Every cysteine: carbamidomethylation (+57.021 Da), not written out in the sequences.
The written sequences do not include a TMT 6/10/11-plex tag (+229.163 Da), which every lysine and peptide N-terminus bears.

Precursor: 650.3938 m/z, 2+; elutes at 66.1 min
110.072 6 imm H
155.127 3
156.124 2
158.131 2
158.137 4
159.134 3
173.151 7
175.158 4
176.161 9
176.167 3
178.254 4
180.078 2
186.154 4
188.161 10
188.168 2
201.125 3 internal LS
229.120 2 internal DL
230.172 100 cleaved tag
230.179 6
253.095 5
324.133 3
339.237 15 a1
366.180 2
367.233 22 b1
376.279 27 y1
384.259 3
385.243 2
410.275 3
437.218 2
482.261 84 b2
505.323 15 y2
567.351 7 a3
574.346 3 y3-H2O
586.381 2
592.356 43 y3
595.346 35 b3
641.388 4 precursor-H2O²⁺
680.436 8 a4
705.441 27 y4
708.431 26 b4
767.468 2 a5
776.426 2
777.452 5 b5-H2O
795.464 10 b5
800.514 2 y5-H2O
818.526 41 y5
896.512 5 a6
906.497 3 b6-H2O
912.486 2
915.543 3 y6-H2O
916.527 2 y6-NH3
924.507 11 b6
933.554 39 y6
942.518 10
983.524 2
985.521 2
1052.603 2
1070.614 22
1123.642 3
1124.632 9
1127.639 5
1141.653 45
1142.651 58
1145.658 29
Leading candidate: HDLLSEK
Reliability: high
Other contenders: nothing close
Elemental formula: C52[13C]8H100N12[15N]2O17; Protein's organism: Desulfitobacterium hafniense; Order not shown by the fragments: none

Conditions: The specimen is from Desulfitobacterium hafniense DCB-2. Recorded for this sample: strain: DCB-2; material: cells; extract: OFF-Gel peptide fraction; fraction: 05. Proteins were proteolysed with trypsin. Fragmentation: HCD; instrument: Orbitrap Fusion Lumos.